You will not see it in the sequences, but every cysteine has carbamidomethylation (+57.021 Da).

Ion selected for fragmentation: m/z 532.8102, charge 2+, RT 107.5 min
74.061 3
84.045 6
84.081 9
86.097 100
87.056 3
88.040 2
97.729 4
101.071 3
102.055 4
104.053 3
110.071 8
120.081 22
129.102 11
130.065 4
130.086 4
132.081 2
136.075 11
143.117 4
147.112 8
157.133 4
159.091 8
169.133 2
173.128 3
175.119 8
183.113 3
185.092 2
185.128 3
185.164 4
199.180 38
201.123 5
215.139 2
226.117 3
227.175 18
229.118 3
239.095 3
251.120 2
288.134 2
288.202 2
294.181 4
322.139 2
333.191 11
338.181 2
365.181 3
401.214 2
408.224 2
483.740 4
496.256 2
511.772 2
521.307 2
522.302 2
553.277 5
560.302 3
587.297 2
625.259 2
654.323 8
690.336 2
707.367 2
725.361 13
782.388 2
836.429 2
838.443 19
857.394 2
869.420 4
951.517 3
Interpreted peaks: 147.112 = y1+ +K, 333.191 = y2+ +W, 496.256 = y3+ +Y, 553.277 = y4+ +G, 654.323 = y5+ +T, 725.361 = y6+ +A, 838.443 = y7+ +L, 227.175 = b2+ +LL, 129.102 = y1-H2O+, 130.086 = y1-NH3+, 199.180 = a2+, 157.133 = LA-CO internal, 185.128 = LA internal, 322.139 = TGY internal, 74.061 = immonium T, 84.081 = immonium K-NH3, 86.097 = immonium L/I, 136.075 = immonium Y, 159.091 = immonium W
Suggested sequence: LLLATGYWK
Match probability: 99%
Alternatives: none
Molecular formula: C53H81N11O12; Calculated monoisotopic mass: 1063.6066 Da; Precursor mass error: -0.7 ppm; Backbone bonds with an ion: 7 of 8; Protein's organism: Mus musculus; Observed mass: 1063.606 Da; Order taken from the database: none

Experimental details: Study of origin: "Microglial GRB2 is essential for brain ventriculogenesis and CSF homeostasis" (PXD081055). The sample material stems from Mus musculus. Conditions of this sample: material: whole brain; genotype: microglia-specific Grb2 knockout (Cx3cr1-Cre Grb2 fl/fl); health: hydrocephalus. For digestion, trypsin was used. Instrument: Q Exactive Plus; fragmentation: HCD.